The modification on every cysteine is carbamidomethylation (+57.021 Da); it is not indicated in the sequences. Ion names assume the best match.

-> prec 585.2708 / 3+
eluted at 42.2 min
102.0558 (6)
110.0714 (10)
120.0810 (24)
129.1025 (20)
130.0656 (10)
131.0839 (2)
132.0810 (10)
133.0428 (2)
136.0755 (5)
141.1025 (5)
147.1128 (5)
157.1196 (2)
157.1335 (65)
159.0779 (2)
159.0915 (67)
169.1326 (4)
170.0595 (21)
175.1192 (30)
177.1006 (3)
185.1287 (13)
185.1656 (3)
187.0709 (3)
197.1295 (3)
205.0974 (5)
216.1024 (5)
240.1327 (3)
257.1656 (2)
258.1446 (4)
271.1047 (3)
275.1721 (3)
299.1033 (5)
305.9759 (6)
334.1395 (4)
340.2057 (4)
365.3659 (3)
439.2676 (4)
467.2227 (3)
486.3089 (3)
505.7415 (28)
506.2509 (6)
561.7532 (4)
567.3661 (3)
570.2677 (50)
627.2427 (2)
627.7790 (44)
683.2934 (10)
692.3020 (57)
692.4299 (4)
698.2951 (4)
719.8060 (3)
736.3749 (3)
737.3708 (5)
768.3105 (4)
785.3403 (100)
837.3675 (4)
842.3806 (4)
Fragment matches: y1+ +R 175.1192, y3+ +YE 467.2227, y5+ +AC 698.2951, y8++ +GVR 505.7415, y9++ +E 570.2677, y10++ +D 627.7790, y11++ +E 692.3020, y12++ +W 785.3403, b2+ +AL 185.1287, y6-NH3+ 837.3675, y9-NH3++ 561.7532, y11-H2O++ 683.2934, a2+ 157.1335, int EG-CO 159.0779, int EG 187.0709, E immonium 102.0558, C(cam) immonium 133.0428, Y immonium 136.0755, W immonium 159.0915
Candidate: ALWEDEGVRACYER (0.99)
Modified residues: only the fixed ones
Molecular formula: C75H112N22O25S
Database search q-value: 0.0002
From protein: Guanine nucleotide-binding protein G(s) subunit alpha isoforms short (GNAS, P63092)
Residues: 152-165

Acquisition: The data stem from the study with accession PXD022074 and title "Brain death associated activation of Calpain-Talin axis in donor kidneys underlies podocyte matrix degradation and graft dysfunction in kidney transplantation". Source organism: Homo sapiens. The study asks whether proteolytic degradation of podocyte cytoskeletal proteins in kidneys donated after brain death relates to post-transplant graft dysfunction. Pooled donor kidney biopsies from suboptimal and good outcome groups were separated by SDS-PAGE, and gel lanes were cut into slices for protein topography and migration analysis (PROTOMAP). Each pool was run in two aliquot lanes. Conditions of this sample: run type: fraction series; material: kidney cortex biopsy, pooled; fraction: gel slice 15. Protein cleavage by trypsin. Instrument = Q Exactive HF.